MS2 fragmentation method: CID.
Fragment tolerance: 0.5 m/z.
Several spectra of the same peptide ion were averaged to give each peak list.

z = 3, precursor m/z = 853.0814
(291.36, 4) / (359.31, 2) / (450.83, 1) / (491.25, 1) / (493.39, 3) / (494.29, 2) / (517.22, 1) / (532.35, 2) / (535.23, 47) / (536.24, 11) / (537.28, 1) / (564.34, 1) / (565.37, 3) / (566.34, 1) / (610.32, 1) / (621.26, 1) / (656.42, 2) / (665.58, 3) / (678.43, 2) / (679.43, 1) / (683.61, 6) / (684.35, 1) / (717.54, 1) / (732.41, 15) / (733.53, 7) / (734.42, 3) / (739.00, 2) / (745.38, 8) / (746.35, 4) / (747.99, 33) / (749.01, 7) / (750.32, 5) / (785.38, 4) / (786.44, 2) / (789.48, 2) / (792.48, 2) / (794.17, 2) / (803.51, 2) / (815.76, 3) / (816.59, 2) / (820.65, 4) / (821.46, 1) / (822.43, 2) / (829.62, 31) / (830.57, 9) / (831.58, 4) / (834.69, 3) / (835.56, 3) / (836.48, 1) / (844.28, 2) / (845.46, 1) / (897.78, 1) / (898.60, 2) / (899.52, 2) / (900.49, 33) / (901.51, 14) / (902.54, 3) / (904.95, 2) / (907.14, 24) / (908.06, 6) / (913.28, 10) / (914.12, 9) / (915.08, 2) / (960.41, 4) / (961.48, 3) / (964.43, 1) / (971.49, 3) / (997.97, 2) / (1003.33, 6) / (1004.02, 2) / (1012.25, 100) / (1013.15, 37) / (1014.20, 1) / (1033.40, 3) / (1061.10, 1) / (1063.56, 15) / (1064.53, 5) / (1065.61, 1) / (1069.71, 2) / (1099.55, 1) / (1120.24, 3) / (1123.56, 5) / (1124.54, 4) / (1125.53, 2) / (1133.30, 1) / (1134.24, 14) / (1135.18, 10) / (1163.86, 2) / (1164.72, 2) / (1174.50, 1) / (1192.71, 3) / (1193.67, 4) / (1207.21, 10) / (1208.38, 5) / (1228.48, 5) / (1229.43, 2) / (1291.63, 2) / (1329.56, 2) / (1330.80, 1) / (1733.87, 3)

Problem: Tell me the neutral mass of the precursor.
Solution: The m/z less the proton mass (1.00728), all multiplied by 3, is 2556.222 Da.

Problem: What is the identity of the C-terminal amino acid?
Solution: Lysine, written K.

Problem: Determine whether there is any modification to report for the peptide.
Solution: Yes. The peptide carries the following: an iTRAQ 4-plex tag on the N-terminus and an iTRAQ 4-plex tag on K21.

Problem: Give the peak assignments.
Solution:
mz,ion
493.39,y3
535.23,b4
536.24,b4 13C
665.58,y11++
732.41,y6
733.53,y6 13C
739.00,b12-H2O++
745.38,b6
746.35,b6 13C
747.99,b12++
803.51,y7
829.62,b13++
900.49,y8
901.51,y8 13C
907.14,y15++
913.28,b15++
971.49,b8
1012.25,y17++
1063.56,y9
1064.53,y9 13C
1069.71,y18++
1120.24,y19++
1134.24,b20++
1192.71,y10
1228.48,b10
1229.43,b10 13C
1329.56,y11

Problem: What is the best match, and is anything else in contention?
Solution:
#1 [iTRAQ4plex]-SSTDPLPEQEHEYPAPAASDK[iTRAQ4plex] [near certain]